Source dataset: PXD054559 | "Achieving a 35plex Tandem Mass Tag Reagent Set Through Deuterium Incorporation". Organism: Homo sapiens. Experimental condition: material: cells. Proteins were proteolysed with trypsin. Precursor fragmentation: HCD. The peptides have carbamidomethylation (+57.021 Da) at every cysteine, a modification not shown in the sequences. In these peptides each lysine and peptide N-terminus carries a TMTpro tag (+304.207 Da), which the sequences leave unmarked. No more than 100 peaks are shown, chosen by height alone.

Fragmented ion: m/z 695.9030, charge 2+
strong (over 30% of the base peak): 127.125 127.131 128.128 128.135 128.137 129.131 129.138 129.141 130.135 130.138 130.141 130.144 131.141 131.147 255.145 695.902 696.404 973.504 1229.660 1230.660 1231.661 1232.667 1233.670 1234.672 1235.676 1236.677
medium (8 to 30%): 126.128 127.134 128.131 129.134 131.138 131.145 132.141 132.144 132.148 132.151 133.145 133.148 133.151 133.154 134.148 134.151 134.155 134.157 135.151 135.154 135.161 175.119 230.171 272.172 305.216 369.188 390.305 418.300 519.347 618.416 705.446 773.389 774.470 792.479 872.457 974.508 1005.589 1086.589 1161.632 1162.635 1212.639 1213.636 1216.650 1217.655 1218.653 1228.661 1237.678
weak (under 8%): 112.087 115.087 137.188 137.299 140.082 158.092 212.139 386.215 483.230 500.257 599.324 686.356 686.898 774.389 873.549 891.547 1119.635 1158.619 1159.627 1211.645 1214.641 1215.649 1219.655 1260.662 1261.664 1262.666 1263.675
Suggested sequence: LTVSSVNNPR
Match confidence: 99%
Other contenders: n/a
Modifications: only the fixed ones; Precursor mass error: +1.0 ppm; Matched intensity: 65%; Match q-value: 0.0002; From protein: Protein PAT1 homolog 1 (PATL1, Q86TB9); Protein positions: 485-494; Taxon: Homo sapiens; Observed mass: 1389.791 Da
Fragment ions: imm. R-NH3 = 112.087, tag reporter = 126.128, tag reporter = 127.125, tag reporter = 127.131, tag reporter = 127.134, tag reporter = 128.128, tag reporter = 128.131, tag reporter = 128.135, tag reporter = 128.137, tag reporter = 129.131, tag reporter = 129.134, tag reporter = 129.138, tag reporter = 129.141, tag reporter = 130.135, tag reporter = 130.138, tag reporter = 130.141, tag reporter = 130.144, tag reporter = 131.138, tag reporter = 131.141, tag reporter = 131.145, tag reporter = 131.147, tag reporter = 132.141, tag reporter = 132.144, tag reporter = 132.148, tag reporter = 132.151, tag reporter = 133.145, tag reporter = 133.148, tag reporter = 133.151, tag reporter = 133.154, tag reporter = 134.148, tag reporter = 134.151, tag reporter = 134.155, tag reporter = 134.157, tag reporter = 135.151, tag reporter = 135.154, tag reporter = 135.161, y1-NH3 = 158.092, y1 = 175.119, y2-NH3 = 255.145, y2 = 272.172, intact tag = 305.216, y3-NH3 = 369.188, y3 = 386.215, a1 = 390.305, b1 = 418.300, y4-NH3 = 483.230, y4 = 500.257, b2 = 519.347, y5 = 599.324, b3 = 618.416, y6 = 686.356, precursor-H2O(2+) = 686.898, precursor(2+) = 695.902, precursor(2+) isotope = 696.404, b4 = 705.446, y7 = 773.389, y7 isotope = 774.389, b5-H2O = 774.470, b5 = 792.479, y8 = 872.457, b6 = 891.547, y9 = 973.504, y9 isotope = 974.508, b7 = 1005.589, b8 = 1119.635